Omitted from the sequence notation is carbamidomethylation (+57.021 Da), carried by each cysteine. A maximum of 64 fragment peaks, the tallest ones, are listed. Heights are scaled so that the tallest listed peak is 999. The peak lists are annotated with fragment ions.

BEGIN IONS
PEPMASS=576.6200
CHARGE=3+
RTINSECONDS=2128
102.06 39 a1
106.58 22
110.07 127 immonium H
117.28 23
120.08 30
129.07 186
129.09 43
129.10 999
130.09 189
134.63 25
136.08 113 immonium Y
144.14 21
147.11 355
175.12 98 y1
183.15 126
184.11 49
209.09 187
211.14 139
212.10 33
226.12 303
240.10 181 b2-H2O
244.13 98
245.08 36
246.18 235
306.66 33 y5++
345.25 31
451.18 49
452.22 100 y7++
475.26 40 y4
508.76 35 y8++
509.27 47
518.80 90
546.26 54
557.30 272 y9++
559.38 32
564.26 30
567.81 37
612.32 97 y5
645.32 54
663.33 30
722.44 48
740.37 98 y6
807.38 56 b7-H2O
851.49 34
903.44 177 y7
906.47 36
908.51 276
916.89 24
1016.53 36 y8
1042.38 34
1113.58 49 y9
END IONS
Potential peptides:
- EQEDLPLYQHQATR | good
Modifications: none
Explained intensity: 28%
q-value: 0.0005
From protein: InaD-like protein (PATJ, Q8NI35)
Protein positions: 1010-1023
Observed mass: 1726.838 Da
Stretches of unproven order: E1-L5, Q11-T13

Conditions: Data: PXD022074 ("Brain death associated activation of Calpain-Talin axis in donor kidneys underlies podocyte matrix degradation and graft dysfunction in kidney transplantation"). The biological source of the sample is Homo sapiens. The sample: run type: fraction series; material: kidney cortex biopsy, pooled; fraction: gel slice 05. Enzymatic digestion was performed using trypsin. Spectrometer: Q Exactive HF.